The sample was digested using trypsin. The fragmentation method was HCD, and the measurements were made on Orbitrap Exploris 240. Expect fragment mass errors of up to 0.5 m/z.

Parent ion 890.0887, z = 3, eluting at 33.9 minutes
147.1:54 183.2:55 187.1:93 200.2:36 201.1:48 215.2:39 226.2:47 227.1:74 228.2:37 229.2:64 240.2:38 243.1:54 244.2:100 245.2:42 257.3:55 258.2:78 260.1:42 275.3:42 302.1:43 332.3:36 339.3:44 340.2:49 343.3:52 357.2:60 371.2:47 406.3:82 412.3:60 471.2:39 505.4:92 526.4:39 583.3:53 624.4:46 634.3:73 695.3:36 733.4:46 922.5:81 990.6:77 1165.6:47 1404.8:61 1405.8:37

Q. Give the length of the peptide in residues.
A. 23 residues.

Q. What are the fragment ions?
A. 147.1: y1 +K | 275.3: y2 +Q | 406.3: y3 +M | 505.4: y4 +V | 634.3: y5 +E | 733.4: y6 +V | 990.6: y8 +EQ | 1404.8: y12 | 244.2: b2 +DK | 187.1: b3++ +E | 624.4: b5 +NH | 695.3: b6 +A | 412.3: b7++ +Q | 922.5: b8 +V | 1165.6: b10 +QD | 583.3: b10++ | 257.3: y2-H2O | 226.2: b2-H2O | 1405.8: y12 M+1

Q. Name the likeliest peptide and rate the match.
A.
1) DKENHAQVQDVGEDLEQVEVMQK: 0.99

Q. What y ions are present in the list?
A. y1, y2, y3, y4, y5, y6, y8 and y12.

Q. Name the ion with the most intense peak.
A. Ion: b2. m/z: 244.2. Corresponds to the first 2 residues (DK), charge 1+.

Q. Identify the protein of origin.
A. Spectrin alpha chain isoform X1 (551291, A0A7M7IGA1), residues 1095 to 1117.

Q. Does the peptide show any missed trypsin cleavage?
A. 1, on the C-terminal side of K2.